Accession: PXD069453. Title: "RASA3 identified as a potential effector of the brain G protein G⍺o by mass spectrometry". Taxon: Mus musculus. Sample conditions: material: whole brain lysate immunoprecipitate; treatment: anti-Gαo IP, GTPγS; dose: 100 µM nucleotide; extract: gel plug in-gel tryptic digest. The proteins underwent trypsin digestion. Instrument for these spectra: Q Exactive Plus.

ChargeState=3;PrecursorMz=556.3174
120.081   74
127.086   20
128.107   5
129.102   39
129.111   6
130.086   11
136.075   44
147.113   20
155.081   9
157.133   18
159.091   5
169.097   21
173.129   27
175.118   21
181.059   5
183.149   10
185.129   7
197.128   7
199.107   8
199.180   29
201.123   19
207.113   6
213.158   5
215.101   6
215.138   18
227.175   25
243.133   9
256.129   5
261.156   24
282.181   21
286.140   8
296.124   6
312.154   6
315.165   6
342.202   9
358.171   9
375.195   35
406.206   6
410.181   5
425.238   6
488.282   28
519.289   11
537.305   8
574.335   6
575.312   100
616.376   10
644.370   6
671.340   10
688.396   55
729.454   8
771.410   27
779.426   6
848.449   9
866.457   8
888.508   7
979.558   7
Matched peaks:
147.113: y1 +K
261.156: y2 +N
375.195: y3 +N
488.282: y4 +I
575.312: y5 +S
688.396: y6 +I
888.508: y8 +SL
155.081: b2 +GP
256.129: b3 +T
537.305: b6 +PAI
779.426: b8 +LE
866.457: b9 +S
979.558: b10 +L
129.102: y1-H2O
130.086: y1-NH3
358.171: y3-NH3
406.206: b5-H2O
519.289: b6-H2O
848.449: b9-H2O
127.086: a2
157.133: int(AI-CO)
169.097: int(PA)
173.129: int(SL-CO)
185.129: int(AI)
199.107: int(PT)
199.180: int(IL-CO)
201.123: int(SL)
215.138: int(LE-CO)
227.175: int(IL)
243.133: int(LE)
282.181: int(PAI)
315.165: int(SIN)
Putative IDs: {"GPTPAILESLISINNK": 0.99}
Elemental formula: C74H127N19O24; Theoretical neutral mass: 1665.9301 Da; Intensity explained: 68%; Bonds covered: 11 of 15; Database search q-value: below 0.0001; Protein match: Serine/threonine-protein kinase mTOR (Mtor, Q9JLN9); Residues: 1407-1422; Observed mass: 1665.930 Da; Residues whose order the peaks leave open: G1-P2, P4-I6, L7-E8